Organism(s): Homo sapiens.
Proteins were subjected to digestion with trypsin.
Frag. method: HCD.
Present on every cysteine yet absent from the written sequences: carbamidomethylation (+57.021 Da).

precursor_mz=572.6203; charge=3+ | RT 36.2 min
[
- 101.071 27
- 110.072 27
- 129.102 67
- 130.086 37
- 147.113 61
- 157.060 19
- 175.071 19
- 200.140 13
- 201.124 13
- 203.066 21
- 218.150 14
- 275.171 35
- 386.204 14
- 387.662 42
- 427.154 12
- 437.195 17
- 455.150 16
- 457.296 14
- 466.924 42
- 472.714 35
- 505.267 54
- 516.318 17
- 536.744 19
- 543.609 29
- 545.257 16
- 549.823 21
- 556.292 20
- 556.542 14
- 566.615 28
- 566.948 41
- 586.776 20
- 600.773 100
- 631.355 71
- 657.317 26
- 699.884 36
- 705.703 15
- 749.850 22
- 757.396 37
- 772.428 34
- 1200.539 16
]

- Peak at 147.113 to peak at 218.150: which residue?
  The gap amounts to 71.037; the matching residue is alanine (A) at residue mass 71.037.

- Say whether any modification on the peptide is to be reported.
  Nope.

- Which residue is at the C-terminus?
  K, lysine.

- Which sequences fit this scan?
  SDDHYRVAGAQIQGAK
Reliability: confident
Competing matches: none

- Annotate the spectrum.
  imm(Q) = 101.071, imm(H) = 110.072, y(1)-H2O = 129.102, y(1)-NH3 = 130.086, y(1) = 147.113, a(2) = 175.071, y(2)-H2O = 200.140, y(2)-NH3 = 201.124, b(2) = 203.066, y(2) = 218.150, y(3) = 275.171, y(4)-NH3 = 386.204, b(6)^2 = 387.662, a(4) = 427.154, b(7)^2 = 437.195, b(4) = 455.150, y(13)^3 = 466.924, b(8)^2 = 472.714, y(14)^3 = 505.267, y(5) = 516.318, b(10)^2 = 536.744, y(15)^3 = 543.609, y(11)^2 = 549.823, p-H2O^3 = 566.615, p-NH3^3 = 566.948, b(11)^2 = 600.773, y(12)^2 = 631.355, b(12)^2 = 657.317, y(13)^2 = 699.884, b(14)^2 = 749.850, y(14)^2 = 757.396, y(8) = 772.428, b(11) = 1200.539